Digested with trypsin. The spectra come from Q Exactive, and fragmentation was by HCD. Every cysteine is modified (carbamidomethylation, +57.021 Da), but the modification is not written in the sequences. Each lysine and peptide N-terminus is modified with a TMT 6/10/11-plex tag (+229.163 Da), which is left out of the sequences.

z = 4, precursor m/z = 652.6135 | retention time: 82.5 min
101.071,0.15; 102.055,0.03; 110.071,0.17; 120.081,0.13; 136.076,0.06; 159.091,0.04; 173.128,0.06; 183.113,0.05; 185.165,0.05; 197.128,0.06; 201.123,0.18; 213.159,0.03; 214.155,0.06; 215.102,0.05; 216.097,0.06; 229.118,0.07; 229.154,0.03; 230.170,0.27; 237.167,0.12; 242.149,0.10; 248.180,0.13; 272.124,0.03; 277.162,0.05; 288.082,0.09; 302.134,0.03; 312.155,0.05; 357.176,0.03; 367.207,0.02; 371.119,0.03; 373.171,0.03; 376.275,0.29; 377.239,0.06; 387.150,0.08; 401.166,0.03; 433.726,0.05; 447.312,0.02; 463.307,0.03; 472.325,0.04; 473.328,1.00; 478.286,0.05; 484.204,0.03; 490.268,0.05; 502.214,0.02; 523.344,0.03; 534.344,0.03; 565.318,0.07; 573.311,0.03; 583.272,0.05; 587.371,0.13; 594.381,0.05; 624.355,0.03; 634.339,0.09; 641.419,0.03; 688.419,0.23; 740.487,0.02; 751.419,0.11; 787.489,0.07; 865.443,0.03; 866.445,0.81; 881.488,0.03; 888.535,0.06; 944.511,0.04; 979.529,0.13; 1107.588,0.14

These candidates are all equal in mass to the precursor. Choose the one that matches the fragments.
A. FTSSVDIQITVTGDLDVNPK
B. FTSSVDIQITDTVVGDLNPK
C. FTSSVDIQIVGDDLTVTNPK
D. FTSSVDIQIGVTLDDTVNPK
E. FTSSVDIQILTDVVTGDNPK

The answer is FTSSVDIQIVGDDLTVTNPK, option C.

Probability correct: 99%
Peaks accounted for: 101.07 is Imm-Q | 120.08 is Imm-F | 173.13 is internal TV-CO | 183.11 is internal TV-H2O | 185.17 is internal IV-CO | 201.12 is internal TV | 213.16 is internal IV | 214.16 is internal IQ-CO | 215.10 is internal VD | 216.10 is internal TN | 229.12 is internal DI | 230.17 is whole tag | 237.17 is y2 2+ | 242.15 is internal IQ | 272.12 is internal VGD | 288.08 is internal GDD | 302.13 is internal SVD | 357.18 is internal DIQ | 376.28 is y1 | 377.24 is b1 | 387.15 is internal VGDD | 401.17 is internal GDDL | 473.33 is y2 | 478.29 is b2 | 565.32 is b3 | 587.37 is y3 | 634.34 is b4-H2O | 688.42 is y4 | 751.42 is b5 | 787.49 is y5 | 866.45 is b6 | 888.54 is y6 | 979.53 is b7 | 1107.59 is b8